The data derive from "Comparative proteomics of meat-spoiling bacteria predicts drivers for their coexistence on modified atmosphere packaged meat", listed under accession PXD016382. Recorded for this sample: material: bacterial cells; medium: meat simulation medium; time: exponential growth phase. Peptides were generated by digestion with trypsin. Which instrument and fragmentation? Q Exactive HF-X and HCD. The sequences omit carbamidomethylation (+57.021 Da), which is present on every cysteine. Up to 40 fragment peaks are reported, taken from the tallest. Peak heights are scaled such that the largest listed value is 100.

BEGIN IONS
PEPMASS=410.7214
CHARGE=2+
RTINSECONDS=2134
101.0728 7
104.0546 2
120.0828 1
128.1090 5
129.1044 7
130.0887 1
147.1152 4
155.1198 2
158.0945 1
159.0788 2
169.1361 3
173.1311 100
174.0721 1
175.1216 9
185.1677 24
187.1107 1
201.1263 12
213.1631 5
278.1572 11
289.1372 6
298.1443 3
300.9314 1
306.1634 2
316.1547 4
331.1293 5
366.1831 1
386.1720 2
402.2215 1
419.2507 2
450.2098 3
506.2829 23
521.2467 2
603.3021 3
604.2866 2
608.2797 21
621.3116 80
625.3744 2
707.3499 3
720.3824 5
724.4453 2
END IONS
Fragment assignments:
m/z 104.0546: immonium M
m/z 129.1044: y1-H2O
m/z 130.0887: y1-NH3
m/z 147.1152: y1
m/z 185.1677: a2
m/z 213.1631: b2
m/z 278.1572: y2
m/z 331.1293: internal-SAGD
m/z 450.2098: y4
m/z 521.2467: y5
m/z 608.2797: y6
m/z 707.3499: y7
Proposed peptide: LVSAGDMK
Confidence in the match: 99%
PTMs: none; Elemental formula: C34H61N9O12S; Cleavages seen: 6 of 7; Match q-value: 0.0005; Protein: Large ribosomal subunit protein bL35 (rpmI, A0A1D2KL98); Location: 49-56; Peptide ends: one end was not made by the enzyme